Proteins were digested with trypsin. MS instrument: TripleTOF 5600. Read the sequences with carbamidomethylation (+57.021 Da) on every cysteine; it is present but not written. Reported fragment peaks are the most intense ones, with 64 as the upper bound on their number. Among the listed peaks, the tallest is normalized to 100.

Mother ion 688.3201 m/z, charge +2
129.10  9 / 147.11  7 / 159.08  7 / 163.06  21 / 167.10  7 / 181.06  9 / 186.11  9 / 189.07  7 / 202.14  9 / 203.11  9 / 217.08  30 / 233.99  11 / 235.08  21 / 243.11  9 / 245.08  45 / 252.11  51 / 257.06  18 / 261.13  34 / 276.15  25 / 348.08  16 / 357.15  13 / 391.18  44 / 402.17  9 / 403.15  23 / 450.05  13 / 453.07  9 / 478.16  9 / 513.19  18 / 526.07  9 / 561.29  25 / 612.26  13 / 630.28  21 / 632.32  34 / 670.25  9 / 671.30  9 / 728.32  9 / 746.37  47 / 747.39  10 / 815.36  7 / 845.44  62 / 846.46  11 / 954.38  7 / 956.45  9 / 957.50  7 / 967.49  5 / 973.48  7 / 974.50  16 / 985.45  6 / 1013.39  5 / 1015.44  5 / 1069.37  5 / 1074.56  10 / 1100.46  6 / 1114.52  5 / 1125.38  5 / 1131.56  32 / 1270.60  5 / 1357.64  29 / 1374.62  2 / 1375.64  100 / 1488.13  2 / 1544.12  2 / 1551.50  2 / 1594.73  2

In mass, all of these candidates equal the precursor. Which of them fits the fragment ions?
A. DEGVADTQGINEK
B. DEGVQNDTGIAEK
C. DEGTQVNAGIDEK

Result: C, DEGTQVNAGIDEK.

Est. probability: 99%
What each peak is: {"1375.64": "precursor", "845.44": "y8", "746.37": "y7", "245.08": "b2", "391.18": "y3", "632.32": "y6", "1131.56": "y11", "217.08": "a2", "561.29": "y5", "276.15": "y2", "403.15": "b4", "630.28": "b6", "513.19": "b5-18", "612.26": "b6-18", "1074.56": "y10", "956.45": "y9-17", "129.10": "y1-18", "147.11": "y1", "159.08": "internal GT", "815.36": "b8", "973.48": "y9", "985.45": "b10", "1114.52": "y11-17"}